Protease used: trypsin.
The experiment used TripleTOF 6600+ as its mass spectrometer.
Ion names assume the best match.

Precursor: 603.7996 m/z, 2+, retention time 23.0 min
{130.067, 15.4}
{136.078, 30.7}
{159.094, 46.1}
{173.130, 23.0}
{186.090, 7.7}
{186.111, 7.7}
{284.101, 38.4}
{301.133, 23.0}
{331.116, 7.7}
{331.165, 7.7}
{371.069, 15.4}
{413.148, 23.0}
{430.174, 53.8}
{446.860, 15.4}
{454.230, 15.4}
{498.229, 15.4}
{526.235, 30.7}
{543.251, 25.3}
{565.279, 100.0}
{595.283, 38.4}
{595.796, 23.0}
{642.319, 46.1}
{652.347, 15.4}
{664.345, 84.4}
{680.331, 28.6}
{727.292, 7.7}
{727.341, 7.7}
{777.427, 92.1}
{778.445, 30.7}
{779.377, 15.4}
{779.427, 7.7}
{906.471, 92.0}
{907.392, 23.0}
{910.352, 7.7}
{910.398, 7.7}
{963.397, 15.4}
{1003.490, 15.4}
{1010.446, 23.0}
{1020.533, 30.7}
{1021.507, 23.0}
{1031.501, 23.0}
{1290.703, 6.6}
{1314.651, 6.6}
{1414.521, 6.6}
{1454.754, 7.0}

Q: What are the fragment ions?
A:
* 565.28 = y4
* 664.35 = y5 +V
* 777.43 = y6 +L
* 906.47 = y7 +E
* 301.13 = b2 +WN
* 430.17 = b3 +E
* 543.25 = b4 +L
* 642.32 = b5 +V
* 1003.49 = y8-NH3
* 284.10 = b2-NH3
* 413.15 = b3-NH3
* 526.24 = b4-NH3
* 595.28 = precursor-NH3(2+)
* 159.09 = imm W

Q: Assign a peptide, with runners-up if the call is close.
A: WNELVFQDR
Estimated confidence: 99%

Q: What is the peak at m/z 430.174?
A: That peak, m/z 430.174, is b3: the first 3 residues (WNE), charge 1+.

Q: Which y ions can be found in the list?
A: y4, y5, y6 and y7.

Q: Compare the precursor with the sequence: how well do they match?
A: Referenced to the computed m/z of 603.7987, the error is +1.4 ppm.